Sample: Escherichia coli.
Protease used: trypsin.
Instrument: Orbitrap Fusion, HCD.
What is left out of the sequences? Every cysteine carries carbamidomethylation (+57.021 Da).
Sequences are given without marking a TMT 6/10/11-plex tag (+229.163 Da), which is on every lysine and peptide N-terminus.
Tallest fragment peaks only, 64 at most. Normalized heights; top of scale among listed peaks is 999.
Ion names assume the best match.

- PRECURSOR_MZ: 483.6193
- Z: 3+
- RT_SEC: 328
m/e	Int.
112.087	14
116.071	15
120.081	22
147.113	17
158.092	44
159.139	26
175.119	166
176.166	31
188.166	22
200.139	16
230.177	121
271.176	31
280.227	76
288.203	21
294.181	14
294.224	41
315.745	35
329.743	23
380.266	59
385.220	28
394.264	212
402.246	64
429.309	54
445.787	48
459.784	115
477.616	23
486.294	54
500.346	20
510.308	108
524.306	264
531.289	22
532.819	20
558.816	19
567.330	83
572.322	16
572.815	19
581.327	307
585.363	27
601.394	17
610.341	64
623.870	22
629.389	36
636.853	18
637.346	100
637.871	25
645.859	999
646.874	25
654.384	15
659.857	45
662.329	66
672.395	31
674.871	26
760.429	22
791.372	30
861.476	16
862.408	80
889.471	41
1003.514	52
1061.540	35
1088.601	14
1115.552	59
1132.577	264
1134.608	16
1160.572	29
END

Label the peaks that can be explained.
* 175.12 = y1 +R
* 288.20 = y2 +L
* 402.25 = y3 +N
* 531.29 = y4 +E
* 662.33 = y5 +M
* 791.37 = y6 +E
* 862.41 = y7 +A
* 158.09 = y1-NH3
* 271.18 = y2-NH3
* 385.22 = y3-NH3
* 477.62 = precursor-H2O 3+
* 112.09 = immonium R-NH3

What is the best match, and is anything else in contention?
1. KAEMENLR | 0.99

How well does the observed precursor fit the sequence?
Theoretical m/z = 483.6147, thus error = +9.5 ppm.

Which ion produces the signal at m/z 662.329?
m/z 662.329 corresponds to y5, i.e. the last 5 residues (MENLR), charge 1+.

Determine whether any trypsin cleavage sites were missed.
1; cleavage was missed after K1.

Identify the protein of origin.
Protein GrpE (grpE, Q7ABI1), residues 66 to 73.